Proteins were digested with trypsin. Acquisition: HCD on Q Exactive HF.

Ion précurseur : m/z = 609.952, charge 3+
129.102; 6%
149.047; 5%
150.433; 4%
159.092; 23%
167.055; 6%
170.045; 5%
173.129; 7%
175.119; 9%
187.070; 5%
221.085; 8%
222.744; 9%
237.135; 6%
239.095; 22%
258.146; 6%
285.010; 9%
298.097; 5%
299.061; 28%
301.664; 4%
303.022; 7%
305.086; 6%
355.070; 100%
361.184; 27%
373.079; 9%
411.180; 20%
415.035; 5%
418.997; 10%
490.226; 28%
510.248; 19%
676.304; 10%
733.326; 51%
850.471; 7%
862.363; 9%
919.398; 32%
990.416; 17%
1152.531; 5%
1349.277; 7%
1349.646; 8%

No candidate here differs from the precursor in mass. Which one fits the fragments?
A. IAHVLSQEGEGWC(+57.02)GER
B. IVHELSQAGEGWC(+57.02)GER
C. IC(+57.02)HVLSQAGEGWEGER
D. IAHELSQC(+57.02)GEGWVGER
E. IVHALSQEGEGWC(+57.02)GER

C, peptide IC(+57.02)HVLSQAGEGWEGER. Counting the matched b and y ions gives 2 for A, 2 for B, 11 for C, 2 for D and 2 for E.

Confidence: 99%
Peak annotations: y6 733.326; y8 919.398; y4 490.226; y3 361.184; Imm-W 159.092; b3 411.180; b4 510.248; y9 990.416; y5 676.304; y7 862.363; y1 175.119; HV internal 237.135; b11 1152.531; GE internal 187.070; C(+57.02)H internal 298.097